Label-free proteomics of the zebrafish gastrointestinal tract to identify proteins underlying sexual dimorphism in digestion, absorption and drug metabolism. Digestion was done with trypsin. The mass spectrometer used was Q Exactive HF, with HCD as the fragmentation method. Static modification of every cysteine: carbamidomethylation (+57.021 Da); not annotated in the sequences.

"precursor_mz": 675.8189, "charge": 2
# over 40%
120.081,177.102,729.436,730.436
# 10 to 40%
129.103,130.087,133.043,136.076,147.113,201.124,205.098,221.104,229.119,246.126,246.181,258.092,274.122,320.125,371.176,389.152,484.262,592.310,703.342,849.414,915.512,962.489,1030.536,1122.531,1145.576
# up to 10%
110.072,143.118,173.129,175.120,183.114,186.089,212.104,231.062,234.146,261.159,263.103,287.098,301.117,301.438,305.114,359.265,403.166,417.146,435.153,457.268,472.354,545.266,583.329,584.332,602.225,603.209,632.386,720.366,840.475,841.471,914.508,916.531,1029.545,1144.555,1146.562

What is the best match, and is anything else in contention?
* DICLEQPNFSK	0.99

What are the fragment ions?
120.08 imm(F), 129.10 y1-H2O, 130.09 y1-NH3, 133.04 imm(C(cam)), 147.11 y1, 201.12 a2, 229.12 b2, 234.15 y2, 389.15 b3, 403.17 internal CLE, 592.31 y5, 703.34 y6-NH3, 720.37 y6, 849.41 y7, 962.49 y8, 1122.53 y9

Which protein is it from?
Nipped-B-like protein A (nipbla, F5HSE3), residues 1406 to 1416.

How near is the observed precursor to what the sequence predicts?
Error -3.9 ppm vs. calculated m/z 675.8216.

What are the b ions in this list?
b2 and b3.

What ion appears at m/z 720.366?
For m/z 720.366, the assignment is y6: the last 6 residues (QPNFSK), charge 1+.